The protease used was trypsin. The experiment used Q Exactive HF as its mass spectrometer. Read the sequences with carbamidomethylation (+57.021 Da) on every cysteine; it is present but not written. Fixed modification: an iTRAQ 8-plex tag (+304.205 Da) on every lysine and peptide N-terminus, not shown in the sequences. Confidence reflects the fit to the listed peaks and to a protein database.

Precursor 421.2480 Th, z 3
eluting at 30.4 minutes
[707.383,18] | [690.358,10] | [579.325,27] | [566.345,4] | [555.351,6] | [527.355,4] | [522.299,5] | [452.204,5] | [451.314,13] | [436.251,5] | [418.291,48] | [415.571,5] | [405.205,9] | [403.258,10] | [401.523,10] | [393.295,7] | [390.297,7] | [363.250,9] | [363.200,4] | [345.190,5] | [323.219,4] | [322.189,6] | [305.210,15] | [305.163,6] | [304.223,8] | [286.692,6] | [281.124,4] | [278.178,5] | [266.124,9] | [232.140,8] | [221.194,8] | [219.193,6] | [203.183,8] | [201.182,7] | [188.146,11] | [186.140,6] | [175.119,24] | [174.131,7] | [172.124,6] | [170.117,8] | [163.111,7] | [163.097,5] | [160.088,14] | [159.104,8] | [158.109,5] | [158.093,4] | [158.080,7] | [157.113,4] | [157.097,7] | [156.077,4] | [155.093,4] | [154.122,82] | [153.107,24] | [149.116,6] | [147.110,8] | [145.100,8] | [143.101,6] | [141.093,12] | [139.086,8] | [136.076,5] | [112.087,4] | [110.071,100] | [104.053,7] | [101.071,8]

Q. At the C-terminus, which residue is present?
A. Arginine (R)

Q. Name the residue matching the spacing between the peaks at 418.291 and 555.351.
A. gap=137.060; residue=histidine (H); residue mass=137.059

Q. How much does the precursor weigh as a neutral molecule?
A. With 1.00728 as the proton mass, (m/z − 1.00728) × 3 = 1260.722 Da.

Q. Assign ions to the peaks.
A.
| m/z | ion |
|---|---|
| 175.119 | y1 +R |
| 322.189 | y2 +F |
| 522.299 | y4 +SL |
| 579.325 | y5 +G |
| 707.383 | y6 +Q |
| 418.291 | b1 +L |
| 555.351 | b2 +H |
| 278.178 | b2^2+ |
| 158.093 | y1-NH3 |
| 305.163 | y2-NH3 |
| 690.358 | y6-NH3 |
| 345.190 | y6-H2O^2+ |
| 390.297 | a1 |
| 527.355 | a2 |
| 415.571 | precursor-NH3^3+ |
| 101.071 | immonium Q |
| 110.071 | immonium H |
| 112.087 | immonium R-NH3 |
| 305.210 | intact tag |

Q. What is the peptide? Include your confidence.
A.
* LHQGSLFR (prob. 99%)